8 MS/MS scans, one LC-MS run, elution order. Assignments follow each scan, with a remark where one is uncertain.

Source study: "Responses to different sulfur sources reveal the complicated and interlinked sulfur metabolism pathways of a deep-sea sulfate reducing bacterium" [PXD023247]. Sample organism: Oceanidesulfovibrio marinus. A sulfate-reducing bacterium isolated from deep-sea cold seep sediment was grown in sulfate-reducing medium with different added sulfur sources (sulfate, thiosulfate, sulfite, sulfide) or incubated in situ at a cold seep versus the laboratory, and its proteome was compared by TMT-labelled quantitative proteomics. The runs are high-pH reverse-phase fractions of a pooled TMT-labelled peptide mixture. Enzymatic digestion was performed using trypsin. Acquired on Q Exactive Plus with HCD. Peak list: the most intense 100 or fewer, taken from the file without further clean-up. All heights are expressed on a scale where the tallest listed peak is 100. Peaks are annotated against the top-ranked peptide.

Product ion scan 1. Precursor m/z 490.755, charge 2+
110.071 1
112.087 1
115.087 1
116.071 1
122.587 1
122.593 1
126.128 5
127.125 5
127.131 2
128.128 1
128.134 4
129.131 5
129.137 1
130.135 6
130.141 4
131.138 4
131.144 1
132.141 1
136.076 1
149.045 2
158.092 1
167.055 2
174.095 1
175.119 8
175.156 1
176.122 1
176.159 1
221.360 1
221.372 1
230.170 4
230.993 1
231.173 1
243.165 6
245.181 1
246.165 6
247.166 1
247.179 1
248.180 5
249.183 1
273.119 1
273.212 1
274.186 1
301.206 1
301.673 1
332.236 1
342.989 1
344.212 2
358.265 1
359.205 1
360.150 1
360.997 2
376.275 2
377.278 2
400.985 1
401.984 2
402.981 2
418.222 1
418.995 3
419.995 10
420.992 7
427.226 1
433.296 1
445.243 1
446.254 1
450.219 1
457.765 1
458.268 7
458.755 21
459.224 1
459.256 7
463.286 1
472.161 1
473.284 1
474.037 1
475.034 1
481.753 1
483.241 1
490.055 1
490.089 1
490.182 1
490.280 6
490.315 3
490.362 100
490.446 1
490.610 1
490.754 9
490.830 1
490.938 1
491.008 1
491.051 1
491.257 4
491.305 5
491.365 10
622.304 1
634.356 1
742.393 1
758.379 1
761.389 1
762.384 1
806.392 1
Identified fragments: nothing assigned
Proposed peptide: unidentified

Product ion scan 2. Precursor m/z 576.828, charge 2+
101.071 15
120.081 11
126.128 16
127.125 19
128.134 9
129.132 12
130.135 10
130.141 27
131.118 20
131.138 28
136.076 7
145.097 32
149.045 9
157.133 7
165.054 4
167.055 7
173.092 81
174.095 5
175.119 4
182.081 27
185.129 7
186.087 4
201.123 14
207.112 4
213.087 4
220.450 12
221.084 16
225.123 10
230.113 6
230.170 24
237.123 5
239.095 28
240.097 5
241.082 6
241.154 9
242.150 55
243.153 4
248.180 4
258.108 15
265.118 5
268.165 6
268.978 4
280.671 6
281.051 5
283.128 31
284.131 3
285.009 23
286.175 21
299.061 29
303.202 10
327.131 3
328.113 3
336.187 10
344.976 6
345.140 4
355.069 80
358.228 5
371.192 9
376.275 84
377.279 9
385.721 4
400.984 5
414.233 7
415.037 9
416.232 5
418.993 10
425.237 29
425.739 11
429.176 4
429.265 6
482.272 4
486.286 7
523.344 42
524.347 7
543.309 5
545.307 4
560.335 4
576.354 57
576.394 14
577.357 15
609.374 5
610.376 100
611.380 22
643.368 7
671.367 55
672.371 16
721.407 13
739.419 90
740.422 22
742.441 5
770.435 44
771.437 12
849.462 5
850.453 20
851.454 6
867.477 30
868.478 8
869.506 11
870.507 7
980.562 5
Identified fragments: nothing assigned
Proposed peptide: none found

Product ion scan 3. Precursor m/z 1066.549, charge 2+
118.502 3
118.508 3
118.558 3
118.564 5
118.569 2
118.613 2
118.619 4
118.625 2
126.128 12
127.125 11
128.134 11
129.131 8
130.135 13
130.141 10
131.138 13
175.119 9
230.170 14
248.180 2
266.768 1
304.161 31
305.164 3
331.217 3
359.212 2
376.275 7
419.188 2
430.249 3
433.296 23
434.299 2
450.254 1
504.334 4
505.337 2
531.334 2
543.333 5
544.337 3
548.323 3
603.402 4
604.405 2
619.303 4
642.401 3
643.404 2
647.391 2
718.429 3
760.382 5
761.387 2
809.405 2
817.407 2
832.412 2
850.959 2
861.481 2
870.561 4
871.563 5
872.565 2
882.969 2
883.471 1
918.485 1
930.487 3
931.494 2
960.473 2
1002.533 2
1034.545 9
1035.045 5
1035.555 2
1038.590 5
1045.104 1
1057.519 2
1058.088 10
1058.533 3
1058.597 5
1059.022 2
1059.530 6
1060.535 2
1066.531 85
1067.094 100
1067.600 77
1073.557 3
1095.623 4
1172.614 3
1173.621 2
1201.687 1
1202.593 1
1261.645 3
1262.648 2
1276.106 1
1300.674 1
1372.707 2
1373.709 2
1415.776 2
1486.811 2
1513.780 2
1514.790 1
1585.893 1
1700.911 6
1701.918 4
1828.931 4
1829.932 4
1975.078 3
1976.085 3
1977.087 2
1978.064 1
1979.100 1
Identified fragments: nothing assigned
Proposed peptide: none found

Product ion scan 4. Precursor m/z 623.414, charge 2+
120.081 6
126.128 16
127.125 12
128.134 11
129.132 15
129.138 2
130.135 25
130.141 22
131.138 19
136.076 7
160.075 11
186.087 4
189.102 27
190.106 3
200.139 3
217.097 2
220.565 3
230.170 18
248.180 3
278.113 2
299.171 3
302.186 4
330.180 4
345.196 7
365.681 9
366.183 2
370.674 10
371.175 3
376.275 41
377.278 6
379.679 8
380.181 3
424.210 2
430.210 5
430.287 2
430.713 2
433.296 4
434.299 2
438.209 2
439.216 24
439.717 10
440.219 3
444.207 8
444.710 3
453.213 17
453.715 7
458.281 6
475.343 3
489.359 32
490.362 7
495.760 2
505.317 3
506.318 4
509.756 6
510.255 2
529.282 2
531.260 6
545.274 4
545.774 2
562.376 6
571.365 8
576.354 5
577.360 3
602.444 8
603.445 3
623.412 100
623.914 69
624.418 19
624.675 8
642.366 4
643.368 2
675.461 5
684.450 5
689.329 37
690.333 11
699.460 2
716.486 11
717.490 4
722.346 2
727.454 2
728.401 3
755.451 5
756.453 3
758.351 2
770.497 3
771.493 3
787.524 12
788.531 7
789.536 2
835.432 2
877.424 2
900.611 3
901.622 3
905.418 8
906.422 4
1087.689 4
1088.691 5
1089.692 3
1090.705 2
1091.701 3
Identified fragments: y1 +K[TMT6plex] (376.275) | y2 +V (475.343) | y3 +S (562.376) | y4 +L (675.461) | y6 +LL (901.622) | b1 +[TMT6plex]-D (345.196) | b2 +L (458.281) | b3 +L (571.365) | b4 +L (684.450) | a2 (430.287) | prec++ (623.412) | whole tag (230.170) | tag reporter (126.128) | tag reporter (127.125) | tag reporter (128.134) | tag reporter (129.132) | tag reporter (129.138) | tag reporter (130.135) | tag reporter (130.141) | tag reporter (131.138) | y1 isotope (377.278) | prec++ isotope (623.914) | prec++ 2nd isotope (624.418)
Proposed peptide: [TMT6plex]-DLLLSVK[TMT6plex] (80%) or something unlisted (20%)

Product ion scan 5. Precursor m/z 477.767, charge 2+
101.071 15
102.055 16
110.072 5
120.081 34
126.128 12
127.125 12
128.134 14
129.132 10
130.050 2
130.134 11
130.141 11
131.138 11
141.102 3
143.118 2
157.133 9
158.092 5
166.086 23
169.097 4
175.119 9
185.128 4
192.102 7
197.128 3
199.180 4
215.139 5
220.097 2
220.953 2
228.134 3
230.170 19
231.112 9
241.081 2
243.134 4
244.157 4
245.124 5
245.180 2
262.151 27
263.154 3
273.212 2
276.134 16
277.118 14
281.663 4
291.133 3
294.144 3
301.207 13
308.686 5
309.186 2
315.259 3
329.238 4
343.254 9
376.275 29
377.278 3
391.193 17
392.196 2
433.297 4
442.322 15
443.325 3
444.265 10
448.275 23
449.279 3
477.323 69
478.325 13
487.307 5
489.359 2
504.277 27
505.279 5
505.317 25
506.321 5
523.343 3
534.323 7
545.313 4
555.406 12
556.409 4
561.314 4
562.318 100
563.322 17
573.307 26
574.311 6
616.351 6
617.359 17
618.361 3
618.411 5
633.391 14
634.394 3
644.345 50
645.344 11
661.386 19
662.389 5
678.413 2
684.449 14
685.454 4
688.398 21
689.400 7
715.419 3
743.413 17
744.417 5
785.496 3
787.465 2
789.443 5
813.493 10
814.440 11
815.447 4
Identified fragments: nothing assigned
Proposed peptide: none found
Some peaks fit a peptide that may have been co-isolated: [TMT6plex]-VDEAVALLESR, 3+, precursor 477.61. Ions: y1 (175.119) | y2 (262.151) | y3 (391.193) | b2 (444.265) | y4 (504.277) | b3 (573.307) | y5 (617.359) | b4 (644.345) | y6 (688.398) | b5 (743.413) | y7 (787.465)

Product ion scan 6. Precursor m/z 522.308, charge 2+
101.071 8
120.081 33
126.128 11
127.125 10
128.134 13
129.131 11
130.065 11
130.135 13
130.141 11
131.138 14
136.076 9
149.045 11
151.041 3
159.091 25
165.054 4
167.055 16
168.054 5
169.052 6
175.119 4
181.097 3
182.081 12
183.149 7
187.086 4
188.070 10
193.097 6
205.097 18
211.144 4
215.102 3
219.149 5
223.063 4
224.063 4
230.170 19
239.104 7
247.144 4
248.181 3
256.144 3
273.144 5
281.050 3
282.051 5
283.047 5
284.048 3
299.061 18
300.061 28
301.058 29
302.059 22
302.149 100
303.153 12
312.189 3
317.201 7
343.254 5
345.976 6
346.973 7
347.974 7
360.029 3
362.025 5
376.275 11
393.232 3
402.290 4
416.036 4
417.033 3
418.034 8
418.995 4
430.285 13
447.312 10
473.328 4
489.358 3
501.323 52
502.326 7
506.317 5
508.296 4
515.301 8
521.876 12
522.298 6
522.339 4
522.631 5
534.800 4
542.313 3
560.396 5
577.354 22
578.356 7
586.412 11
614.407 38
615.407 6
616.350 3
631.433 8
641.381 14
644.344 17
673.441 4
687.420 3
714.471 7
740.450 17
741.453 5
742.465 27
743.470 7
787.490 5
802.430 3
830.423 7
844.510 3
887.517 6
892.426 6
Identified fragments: nothing assigned
Proposed peptide: not identified

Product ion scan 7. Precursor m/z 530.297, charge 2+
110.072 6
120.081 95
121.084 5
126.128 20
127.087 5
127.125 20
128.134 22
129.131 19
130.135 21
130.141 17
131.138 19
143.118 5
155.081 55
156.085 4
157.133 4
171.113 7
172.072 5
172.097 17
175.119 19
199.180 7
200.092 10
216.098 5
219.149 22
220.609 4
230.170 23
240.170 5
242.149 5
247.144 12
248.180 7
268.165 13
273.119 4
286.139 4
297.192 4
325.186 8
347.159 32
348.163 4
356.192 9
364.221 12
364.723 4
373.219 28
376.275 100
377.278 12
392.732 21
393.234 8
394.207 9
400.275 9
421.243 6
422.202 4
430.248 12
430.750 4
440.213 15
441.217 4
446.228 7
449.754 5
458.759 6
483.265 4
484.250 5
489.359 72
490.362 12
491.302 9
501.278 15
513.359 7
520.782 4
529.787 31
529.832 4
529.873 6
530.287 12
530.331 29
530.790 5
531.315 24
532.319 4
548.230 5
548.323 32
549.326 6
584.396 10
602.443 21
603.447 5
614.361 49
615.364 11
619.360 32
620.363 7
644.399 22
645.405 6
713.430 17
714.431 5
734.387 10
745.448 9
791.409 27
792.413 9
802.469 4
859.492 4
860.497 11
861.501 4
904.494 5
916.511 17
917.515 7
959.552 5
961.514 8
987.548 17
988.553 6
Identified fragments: nothing assigned
Proposed peptide: no peptide assigned
Some peaks fit a peptide that may have been co-isolated: [TMT6plex]-GIMLTGGGALLK[TMT6plex], 3+, precursor 530.33. Ions: y1 (376.275) | b2 (400.275) | y2 (489.359) | b3 (531.315) | y3 (602.443) | b4 (644.399) | b5 (745.448) | b6 (802.469) | b7 (859.492) | b8 (916.511) | b9 (987.548)

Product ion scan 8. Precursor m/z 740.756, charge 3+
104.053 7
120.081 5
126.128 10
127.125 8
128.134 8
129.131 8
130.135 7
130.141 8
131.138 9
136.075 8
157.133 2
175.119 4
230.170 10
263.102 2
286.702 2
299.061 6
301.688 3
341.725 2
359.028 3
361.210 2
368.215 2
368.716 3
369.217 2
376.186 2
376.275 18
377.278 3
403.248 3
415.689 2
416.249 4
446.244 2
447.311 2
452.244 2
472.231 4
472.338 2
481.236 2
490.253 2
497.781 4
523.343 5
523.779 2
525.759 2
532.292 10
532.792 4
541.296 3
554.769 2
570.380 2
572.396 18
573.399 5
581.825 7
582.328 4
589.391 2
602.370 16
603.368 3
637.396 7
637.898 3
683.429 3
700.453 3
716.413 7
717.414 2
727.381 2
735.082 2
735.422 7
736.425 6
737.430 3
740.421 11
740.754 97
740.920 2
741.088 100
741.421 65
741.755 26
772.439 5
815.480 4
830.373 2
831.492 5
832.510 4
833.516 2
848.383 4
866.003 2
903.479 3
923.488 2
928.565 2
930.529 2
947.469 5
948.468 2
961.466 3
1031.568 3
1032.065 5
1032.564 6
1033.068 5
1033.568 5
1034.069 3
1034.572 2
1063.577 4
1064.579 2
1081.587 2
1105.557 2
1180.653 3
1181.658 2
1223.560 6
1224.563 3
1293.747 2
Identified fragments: y1 +R (175.119) | y4++ +C[Carbamidomethyl]LK[TMT6plex] (403.248) | y8++ (637.396) | y13++ (866.003) | y14++ +E (930.529) | b1 +[TMT6plex]-M (361.210) | b2 +E (490.253) | b7 (947.469) | prec+++ (740.754) | Imm-M (104.053) | whole tag (230.170) | tag reporter (126.128) | tag reporter (127.125) | tag reporter (128.134) | tag reporter (129.131) | tag reporter (130.135) | tag reporter (130.141) | tag reporter (131.138) | y8++ isotope (637.898) | prec+++ isotope (741.088) | prec+++ 2nd isotope (741.421) | prec+++ 3rd isotope (741.755) | b7 isotope (948.468)
Proposed peptide: [TMT6plex]-MELTGADILLEC[Carbamidomethyl]LK[TMT6plex]R (60%) or something unlisted (40%)
Further peaks fit a co-eluting peptide: [TMT6plex]-VLFNQYSVIIVNPEK[TMT6plex], 3+, precursor 741.11. Ions: y1 (376.275) | b3 (589.391) | y3 (602.370) | y4 (716.413) | y5 (815.480) | b5 (831.492) | y6 (928.565) | b7 (1081.587) | b8 (1180.653)